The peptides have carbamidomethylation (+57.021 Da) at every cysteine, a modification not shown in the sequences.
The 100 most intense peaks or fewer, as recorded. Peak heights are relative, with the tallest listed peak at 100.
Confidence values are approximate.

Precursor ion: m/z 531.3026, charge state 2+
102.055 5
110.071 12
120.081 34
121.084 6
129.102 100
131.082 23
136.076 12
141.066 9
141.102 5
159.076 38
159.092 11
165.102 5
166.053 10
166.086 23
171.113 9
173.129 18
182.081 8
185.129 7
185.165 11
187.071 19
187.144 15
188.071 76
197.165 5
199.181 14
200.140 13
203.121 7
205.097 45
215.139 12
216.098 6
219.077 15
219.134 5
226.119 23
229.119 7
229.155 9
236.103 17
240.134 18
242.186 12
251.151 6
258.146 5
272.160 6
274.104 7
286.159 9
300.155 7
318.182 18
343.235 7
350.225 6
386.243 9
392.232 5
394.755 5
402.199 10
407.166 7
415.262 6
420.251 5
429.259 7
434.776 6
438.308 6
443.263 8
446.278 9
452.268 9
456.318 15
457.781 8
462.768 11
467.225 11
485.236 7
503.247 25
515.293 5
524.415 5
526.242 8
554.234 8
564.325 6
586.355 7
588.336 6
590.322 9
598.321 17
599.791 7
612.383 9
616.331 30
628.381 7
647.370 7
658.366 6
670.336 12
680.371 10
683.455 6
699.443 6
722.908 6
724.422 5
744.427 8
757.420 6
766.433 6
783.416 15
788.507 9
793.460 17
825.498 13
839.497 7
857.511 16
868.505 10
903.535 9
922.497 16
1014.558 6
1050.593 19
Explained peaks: 131.082 a2, 141.066 b2-H2O, 159.076 b2, 159.092 immonium W, 205.097 y1, 274.104 b3, 300.155 b6-NH3++, 318.182 y2, 343.235 internal KTI, 386.243 y6-NH3++, 394.755 y6++, 402.199 b4, 420.251 b8-H2O++, 429.259 b8++, 443.263 y7-H2O++, 446.278 y3, 452.268 y7++, 456.318 internal TIKI, 485.236 b5-H2O, 503.247 b5, 588.336 a6, 598.321 b6-H2O, 616.331 b6, 744.427 b7, 788.507 y6, 839.497 b8-H2O, 857.511 b8, 903.535 y7
Sequence: SADKTIKIW [confident, 99%]
Theoretical neutral mass: 1060.5917 Da
Share of listed intensity explained: 30%
Bonds covered: 7 of 8
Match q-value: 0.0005
Protein: Actin-interacting protein 1 (unc-78, Q11176)
Location: 258-266
Organism: Caenorhabditis elegans
Stretches of unproven order: S1-A2

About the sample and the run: Biological source: Caenorhabditis elegans. The sample: strain: syp-4::ha(ie29); gfp::cosa-1(meIs8); genotype: HA-tagged SYP-4, GFP-tagged COSA-1; material: meiotic nuclei from germline; time: young adult (48 hours after L1); medium: peptone-enriched nematode growth medium with E. coli OP50; treatment: bait: anti-HA antibody (SYP-4::HA); extract: anti-HA immunoprecipitation, in-gel digestion. The protein sample was treated with chymotrypsin for digestion.